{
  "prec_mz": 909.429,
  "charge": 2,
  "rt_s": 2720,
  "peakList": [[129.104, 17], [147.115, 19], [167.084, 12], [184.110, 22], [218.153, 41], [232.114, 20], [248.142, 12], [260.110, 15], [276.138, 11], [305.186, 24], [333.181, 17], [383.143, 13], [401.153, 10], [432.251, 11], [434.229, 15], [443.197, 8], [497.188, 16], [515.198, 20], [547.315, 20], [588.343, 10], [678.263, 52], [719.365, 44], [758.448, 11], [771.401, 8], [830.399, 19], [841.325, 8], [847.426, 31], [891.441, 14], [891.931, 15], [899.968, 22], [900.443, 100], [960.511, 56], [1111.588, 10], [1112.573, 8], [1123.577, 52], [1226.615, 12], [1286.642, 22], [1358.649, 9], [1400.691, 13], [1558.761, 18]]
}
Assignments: 129.10 = y(1)-H2O | 147.12 = y(1) | 218.15 = y(2) | 232.11 = a(2) | 260.11 = b(2) | 305.19 = y(3) | 401.15 = b(4)-NH3 | 434.23 = y(4) | 515.20 = b(5)-NH3 | 547.32 = y(5) | 678.26 = b(6)-NH3 | 719.37 = y(7) | 830.40 = y(8)-NH3 | 841.33 = b(7)-NH3 | 847.43 = y(8) | 960.51 = y(9) | 1123.58 = y(10) | 1286.64 = y(11) | 1400.69 = y(12) | 1558.76 = y(14)
First choice: QMGTNYYLQGDIESAK
Estimated confidence: strong, 90%
PTMs: none
Intensity explained: 60%
Cleavages seen: 12 of 15
Organism: Leuconostoc gelidum
Measured neutral mass: 1816.843 Da
Order not shown by the fragments: Q1-M2, G3-T4, G10-D11

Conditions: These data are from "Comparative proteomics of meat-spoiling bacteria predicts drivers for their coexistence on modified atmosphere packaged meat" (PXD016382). The sample: material: bacterial cells; medium: meat simulation medium; time: exponential growth phase. The digest was prepared with trypsin. Instrument: Q Exactive HF-X, HCD.